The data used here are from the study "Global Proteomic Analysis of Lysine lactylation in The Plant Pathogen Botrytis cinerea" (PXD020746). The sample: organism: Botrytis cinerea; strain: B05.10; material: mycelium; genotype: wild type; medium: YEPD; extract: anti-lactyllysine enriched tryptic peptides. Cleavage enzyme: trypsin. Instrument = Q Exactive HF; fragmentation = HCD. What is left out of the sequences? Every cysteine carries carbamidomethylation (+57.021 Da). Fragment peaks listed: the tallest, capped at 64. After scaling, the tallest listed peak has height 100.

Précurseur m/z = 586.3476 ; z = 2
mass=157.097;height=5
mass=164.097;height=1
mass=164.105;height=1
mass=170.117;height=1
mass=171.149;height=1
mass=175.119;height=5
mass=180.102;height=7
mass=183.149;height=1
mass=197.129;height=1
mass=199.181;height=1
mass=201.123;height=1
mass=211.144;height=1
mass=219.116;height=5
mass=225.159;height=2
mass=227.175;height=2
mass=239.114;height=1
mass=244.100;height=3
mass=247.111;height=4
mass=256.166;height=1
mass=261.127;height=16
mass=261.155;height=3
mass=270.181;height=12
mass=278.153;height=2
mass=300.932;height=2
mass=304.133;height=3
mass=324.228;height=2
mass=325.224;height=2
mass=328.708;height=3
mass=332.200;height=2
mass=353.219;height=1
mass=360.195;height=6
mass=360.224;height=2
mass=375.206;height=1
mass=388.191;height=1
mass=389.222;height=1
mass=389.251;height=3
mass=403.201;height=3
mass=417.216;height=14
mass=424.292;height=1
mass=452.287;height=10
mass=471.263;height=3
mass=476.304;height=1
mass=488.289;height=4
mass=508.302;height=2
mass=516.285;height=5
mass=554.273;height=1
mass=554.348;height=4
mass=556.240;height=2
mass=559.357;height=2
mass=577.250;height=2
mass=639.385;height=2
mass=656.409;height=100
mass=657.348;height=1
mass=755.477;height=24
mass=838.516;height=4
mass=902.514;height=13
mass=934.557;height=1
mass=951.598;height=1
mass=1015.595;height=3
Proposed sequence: GVLM[Oxidation]VPAVK[hydroxyisobutyryl]R
Assignment confidence: very likely, 90%
Modified residues: oxidation on M4 and hydroxyisobutyrylation on K9
Elemental formula: C52H94N14O14S
Theoretical neutral mass: 1170.6795 Da
Precursor mass error: +1.0 ppm
Share of listed intensity explained: 81%
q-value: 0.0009
Measured neutral mass: 1170.681 Da
Residues whose order the peaks leave open: G1-V2, A7-V8
Fragment annotation: b2 (157.10) | y1 (175.12) | internal VP (197.13) | internal M[Oxidation]V-CO (219.12) | internal M[Oxidation]V (247.11) | internal LM[Oxidation] (261.13) | b3 (270.18) | y5++ (328.71) | b4-CH4SO (353.22) | internal VLM[Oxidation] (360.20) | a4 (389.22) | y2 (389.25) | b4 (417.22) | b5-CH4SO (452.29) | y8-CH4SO++ (476.30) | a5 (488.29) | y8++ (508.30) | b5 (516.29) | parent-CH4SO++ (554.35) | y4 (559.36) | y5-NH3 (639.39) | y5 (656.41) | y6 (755.48) | y7-CH4SO (838.52) | y7 (902.51) | y8-CH4SO (951.60) | y8 (1015.60)